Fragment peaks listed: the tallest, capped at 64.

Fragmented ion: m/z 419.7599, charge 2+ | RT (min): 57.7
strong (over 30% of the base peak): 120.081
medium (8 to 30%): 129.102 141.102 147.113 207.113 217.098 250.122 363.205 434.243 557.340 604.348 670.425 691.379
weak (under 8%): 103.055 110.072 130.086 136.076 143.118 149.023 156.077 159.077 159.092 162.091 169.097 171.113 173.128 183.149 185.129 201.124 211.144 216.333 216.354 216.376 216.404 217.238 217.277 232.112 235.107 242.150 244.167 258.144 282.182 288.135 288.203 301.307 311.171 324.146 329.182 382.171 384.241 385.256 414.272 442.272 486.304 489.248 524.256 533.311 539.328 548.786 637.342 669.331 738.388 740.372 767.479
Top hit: APLATPIR (confidence 0.50); alternatively APALTPIR (confidence 0.20)
The peaks leave doubt about the order of one residue pair.
Observed mass: 837.505 Da
What each peak is for the leading candidate:
* 557.340 = y5
* 670.425 = y6
* 141.102 = a2
* 169.097 = b2
* 533.311 = b6-H2O
* 384.241 = y7++
* 486.304 = y4
* 385.256 = y3
* 767.479 = y7
* 539.328 = y5-H2O
* 282.182 = b3
* 288.203 = y2
Likely interfering peptide: FSAVALCK (2+, m/z 419.73): y1 147.113, b2 235.107, y2 250.122, y3 363.205, y4 434.243, y6 604.348, y7 691.379

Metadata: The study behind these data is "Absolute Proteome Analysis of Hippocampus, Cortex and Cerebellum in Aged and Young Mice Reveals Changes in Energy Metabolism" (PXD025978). The sample comes from Mus musculus. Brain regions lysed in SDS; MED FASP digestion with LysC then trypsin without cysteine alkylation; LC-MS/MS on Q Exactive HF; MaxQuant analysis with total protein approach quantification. Sample conditions: strain: C57BL/10J; extract: SDS lysate, MED FASP LysC and trypsin digest. Cleavage enzyme: trypsin. Acquired on Q Exactive HF with HCD.